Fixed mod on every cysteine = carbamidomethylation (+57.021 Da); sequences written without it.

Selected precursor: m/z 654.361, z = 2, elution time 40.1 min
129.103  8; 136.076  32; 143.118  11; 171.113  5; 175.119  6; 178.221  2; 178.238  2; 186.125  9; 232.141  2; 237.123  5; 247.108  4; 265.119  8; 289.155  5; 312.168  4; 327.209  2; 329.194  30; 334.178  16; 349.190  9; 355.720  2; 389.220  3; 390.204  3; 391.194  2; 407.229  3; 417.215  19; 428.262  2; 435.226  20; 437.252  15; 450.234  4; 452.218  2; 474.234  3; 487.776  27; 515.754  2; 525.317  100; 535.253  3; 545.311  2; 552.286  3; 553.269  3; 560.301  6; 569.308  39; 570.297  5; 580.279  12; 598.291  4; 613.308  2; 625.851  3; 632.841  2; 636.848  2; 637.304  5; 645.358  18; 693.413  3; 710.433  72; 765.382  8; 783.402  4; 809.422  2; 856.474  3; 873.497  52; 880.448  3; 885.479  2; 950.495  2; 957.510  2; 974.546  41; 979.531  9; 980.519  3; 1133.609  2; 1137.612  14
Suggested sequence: GLYTYGKPVPGR
Match confidence: 0.99
Mods: none; Calculated mass: 1306.7034 Da; Intensity explained: 90%; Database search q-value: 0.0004; Protein's organism: Bos taurus; Order taken from the database: none
Assigned peaks:
175.119,y1 +R
232.141,y2 +G
329.194,y3 +P
428.262,y4 +V
525.317,y5 +P
327.209,y6^2 +K
710.433,y7 +G
355.720,y7^2
873.497,y8 +Y
437.252,y8^2
974.546,y9 +T
487.776,y9^2
1137.612,y10 +Y
569.308,y10^2
625.851,y11^2 +L
171.113,b2 +GL
334.178,b3 +Y
435.226,b4 +T
598.291,b5 +Y
783.402,b7 +GK
979.531,b9 +PV
1133.609,b11 +PG
312.168,y3-NH3
693.413,y7-NH3
856.474,y8-NH3
957.510,y9-NH3
560.301,y10-H2O^2
417.215,b4-H2O
580.279,b5-H2O
637.304,b6-H2O
143.118,a2
407.229,a4
570.297,a5
645.358,parent-H2O^2
186.125,int(GK)
237.123,int(YT-CO)
247.108,int(YT-H2O)
265.119,int(YT)
349.190,int(YGK)
450.234,int(TYGK)
136.076,imm(Y)

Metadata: Species of origin: Mus musculus. Recorded for this sample: strain: MIN6; material: small extracellular vesicles from beta cells; treatment: pro-inflammatory cytokines. Proteins were cut into peptides with trypsin. Mass spectrometer: Orbitrap Fusion Lumos. Fragmentation method: HCD.